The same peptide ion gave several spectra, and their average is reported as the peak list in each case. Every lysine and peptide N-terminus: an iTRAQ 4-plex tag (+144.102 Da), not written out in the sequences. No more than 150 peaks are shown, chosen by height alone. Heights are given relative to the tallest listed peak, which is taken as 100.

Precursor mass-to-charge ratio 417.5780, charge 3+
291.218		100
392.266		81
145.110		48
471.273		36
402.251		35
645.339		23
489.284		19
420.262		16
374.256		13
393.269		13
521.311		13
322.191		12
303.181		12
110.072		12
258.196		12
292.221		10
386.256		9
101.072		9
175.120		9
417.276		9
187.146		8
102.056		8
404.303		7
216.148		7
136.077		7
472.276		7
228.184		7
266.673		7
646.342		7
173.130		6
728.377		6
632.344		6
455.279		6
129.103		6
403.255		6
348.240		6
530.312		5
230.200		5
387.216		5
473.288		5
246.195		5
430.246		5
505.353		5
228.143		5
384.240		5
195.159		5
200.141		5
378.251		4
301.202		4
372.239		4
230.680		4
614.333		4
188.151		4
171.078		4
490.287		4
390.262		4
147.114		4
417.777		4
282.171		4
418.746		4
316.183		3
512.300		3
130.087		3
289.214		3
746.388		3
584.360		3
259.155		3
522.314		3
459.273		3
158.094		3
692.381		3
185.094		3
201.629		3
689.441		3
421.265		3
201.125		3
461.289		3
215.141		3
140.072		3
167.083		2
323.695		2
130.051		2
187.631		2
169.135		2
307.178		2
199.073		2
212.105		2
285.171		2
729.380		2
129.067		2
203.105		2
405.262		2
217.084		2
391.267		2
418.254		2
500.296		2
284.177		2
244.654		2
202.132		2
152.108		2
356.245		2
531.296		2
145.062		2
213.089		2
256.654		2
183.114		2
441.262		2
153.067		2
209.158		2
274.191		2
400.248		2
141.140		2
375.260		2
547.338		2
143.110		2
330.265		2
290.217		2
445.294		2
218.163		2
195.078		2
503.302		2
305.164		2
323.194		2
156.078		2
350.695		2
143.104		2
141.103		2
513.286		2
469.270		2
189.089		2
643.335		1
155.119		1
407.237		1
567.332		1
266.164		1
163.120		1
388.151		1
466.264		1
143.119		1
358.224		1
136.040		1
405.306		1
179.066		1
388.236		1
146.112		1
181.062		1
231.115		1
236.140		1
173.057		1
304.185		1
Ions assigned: 291.22: y1 +K, 392.27: y2 +T, 505.35: y3 +I, 258.20: b1 +I, 386.26: b2 +Q, 473.29: b3 +S, 530.31: b4 +G, 645.34: b5 +D, 746.39: b6 +T, 274.19: y1-NH3, 374.26: y2-H2O, 187.63: y2-H2O²⁺, 455.28: b3-H2O, 512.30: b4-H2O, 513.29: b4-NH3, 728.38: b6-H2O, 230.20: a1, 445.29: a3, 388.15: QSGD internal, 101.07: imm Q, 145.11: intact tag, 146.11: intact tag+i, 292.22: y1+i, 375.26: y2-H2O+i, 393.27: y2+i, 646.34: b5+i, 729.38: b6-H2O+i
Rank 1: IQSGDTITK
Assignment confidence: 99%
Mods: only the fixed ones; Elemental formula: C48[13C]6H95N13[15N]2O18; Calculated mass: 1249.7122 Da; Explained intensity: 43%; Cleavages seen: 8 of 8

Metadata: Taxon: Plasmodium falciparum. Acquired with HCD fragmentation.